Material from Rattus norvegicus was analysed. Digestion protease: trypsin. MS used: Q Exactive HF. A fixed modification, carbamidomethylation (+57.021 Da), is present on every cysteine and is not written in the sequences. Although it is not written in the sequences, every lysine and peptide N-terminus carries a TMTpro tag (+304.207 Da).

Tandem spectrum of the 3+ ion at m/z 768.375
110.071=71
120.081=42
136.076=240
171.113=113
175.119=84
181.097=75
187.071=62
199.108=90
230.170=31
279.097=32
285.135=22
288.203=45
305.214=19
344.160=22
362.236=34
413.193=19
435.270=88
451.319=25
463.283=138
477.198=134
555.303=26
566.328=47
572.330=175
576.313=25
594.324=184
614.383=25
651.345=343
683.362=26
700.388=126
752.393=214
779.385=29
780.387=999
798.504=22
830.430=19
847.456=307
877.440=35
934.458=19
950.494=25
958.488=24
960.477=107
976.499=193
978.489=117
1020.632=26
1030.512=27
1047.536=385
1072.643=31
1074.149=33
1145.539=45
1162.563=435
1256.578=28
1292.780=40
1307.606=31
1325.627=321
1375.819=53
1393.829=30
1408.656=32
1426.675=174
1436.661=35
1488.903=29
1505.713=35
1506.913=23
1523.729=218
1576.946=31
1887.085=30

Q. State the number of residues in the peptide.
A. Length: 17 residues.

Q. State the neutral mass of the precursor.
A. It is 2302.103 Da, since (m/z − 1.00728) × 3 gives that value.

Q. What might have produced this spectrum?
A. GTMGEPTYDAEFQHFLR (0.99)

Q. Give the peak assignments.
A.
y1	175.119
y2	288.203
y3	435.270
y4	572.330
y5	700.388
y6	847.456
y7	976.499
y8	1047.536
y9	1162.563
y10	1325.627
y11	1426.675
y12	1523.729
b1	362.236
b2	463.283
b3	594.324
b4	651.345
b5	780.387
b6	877.440
b7	978.489
b9	1256.578
y4-17	555.303
y5-17	683.362
y6-17	830.430
y7-18	958.488
y8-17	1030.512
y9-17	1145.539
y10-18	1307.606
y11-18	1408.656
y12-18	1505.713
b3-18	576.313
b7-18	960.477
a3	566.328
a5	752.393
a7	950.494
internal PT-28	171.113
internal PT-18	181.097
internal GE	187.071
internal PT	199.108
internal YD	279.097
internal HF	285.135
internal FQH	413.193
internal PTYD	477.198
imm H	110.071
imm F	120.081
imm Y	136.076
tag ion	305.214
Another precursor seems to contribute: KQALQDTLALYK, 3+, precursor 768.81. Ions: y1 451.319, y2 614.383, y4 798.504, b6 1292.780, b7 1393.829, b8 1506.913